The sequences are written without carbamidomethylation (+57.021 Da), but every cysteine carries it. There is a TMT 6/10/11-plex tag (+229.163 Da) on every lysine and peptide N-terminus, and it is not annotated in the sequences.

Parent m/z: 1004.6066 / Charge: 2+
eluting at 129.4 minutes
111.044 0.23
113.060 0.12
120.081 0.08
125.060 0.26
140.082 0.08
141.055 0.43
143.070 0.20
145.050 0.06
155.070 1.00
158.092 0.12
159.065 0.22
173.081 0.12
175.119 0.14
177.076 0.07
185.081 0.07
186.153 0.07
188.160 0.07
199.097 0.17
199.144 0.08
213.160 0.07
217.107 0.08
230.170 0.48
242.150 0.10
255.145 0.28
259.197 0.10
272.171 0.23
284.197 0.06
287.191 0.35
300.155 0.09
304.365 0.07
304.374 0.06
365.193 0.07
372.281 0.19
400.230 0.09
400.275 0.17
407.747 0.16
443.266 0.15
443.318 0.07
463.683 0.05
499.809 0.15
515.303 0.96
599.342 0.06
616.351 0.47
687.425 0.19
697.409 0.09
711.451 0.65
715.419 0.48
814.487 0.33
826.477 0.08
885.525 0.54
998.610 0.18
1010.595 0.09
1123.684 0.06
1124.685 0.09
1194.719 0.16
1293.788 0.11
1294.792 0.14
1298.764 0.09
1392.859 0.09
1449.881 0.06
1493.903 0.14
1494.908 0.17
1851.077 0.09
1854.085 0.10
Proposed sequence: GLDTVVALLADVVLQPR (confidence 99%)
Modifications: only the fixed ones | Calculated monoisotopic mass: 2007.1931 Da | Error: +2.8 ppm | Backbone bonds with an ion: 13 of 16 | Residues the ladder does not order: L9-A10, V12-L14
Fragment annotation: 515.303 is b3, 711.451 is y6, 885.525 is b7, 230.170 is tag ion, 715.419 is b5, 616.351 is b4, 287.191 is b1, 814.487 is b6, 255.145 is y2-NH3, 272.171 is y2, 687.425 is a5, 372.281 is a2, 998.610 is b8, 400.275 is b2, 1494.908 is y14 M+1, 1194.719 is y11, 1493.903 is y14, 1294.792 is y12 M+1, 175.119 is y1, 158.092 is y1-NH3, 1293.788 is y12, 242.150 is internal-LQ, 259.197 is a1, 697.409 is b5-H2O, 400.230 is y3, 1010.595 is y9, 300.155 is internal-LAD, 1392.859 is y13, 826.477 is y7, 199.144 is internal-VV, 213.160 is internal-VL, 1123.684 is y10, 284.197 is internal-VAL

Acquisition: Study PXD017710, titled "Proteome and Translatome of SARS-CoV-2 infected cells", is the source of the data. Organism(s): Homo sapiens. Sample details: run type: fraction series; material: cells; fraction: 8. The proteins underwent trypsin digestion. Data were collected with HCD fragmentation on Q Exactive HF.